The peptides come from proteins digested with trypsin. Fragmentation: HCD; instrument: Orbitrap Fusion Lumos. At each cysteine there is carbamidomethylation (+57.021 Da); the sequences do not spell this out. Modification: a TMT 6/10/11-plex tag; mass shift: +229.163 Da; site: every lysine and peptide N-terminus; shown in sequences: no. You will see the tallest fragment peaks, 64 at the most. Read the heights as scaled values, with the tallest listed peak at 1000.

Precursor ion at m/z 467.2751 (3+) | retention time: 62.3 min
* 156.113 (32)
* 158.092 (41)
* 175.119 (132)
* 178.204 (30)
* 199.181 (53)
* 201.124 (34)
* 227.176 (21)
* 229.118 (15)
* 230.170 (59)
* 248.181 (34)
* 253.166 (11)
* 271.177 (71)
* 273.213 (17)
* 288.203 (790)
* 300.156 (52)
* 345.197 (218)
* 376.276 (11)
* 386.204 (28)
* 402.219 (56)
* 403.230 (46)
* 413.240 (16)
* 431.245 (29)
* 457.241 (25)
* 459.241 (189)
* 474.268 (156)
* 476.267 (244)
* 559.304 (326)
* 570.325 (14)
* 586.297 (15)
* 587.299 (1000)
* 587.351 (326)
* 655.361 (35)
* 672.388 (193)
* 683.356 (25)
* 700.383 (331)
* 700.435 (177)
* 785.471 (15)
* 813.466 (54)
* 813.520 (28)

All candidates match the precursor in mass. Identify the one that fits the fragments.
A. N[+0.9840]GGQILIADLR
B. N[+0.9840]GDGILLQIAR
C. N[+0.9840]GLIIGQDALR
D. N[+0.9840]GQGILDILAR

Result: A, N[+0.9840]GGQILIADLR. Tally of matched b and y ions: 13 for A, 3 for B, 5 for C and 9 for D.

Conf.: 0.99
Ion assignments: 158.092 [y1-NH3], 175.119 [y1], 199.181 [int(IL-CO)], 201.124 [int(DL-CO)], 227.176 [int(IL)], 229.118 [int(DL)], 230.170 [whole tag], 271.177 [y2-NH3], 288.203 [y2], 300.156 [int(IAD)], 345.197 [b1], 386.204 [y3-NH3], 402.219 [b2], 403.230 [y3], 413.240 [int(LIAD)], 431.245 [a3], 457.241 [y4-NH3], 459.241 [b3], 474.268 [y4], 559.304 [a4], 570.325 [y5-NH3], 587.299 [b4], 587.351 [y5], 672.388 [a5], 683.356 [b5-NH3], 700.383 [b5], 700.435 [y6], 785.471 [a6], 813.466 [b6], 813.520 [y7]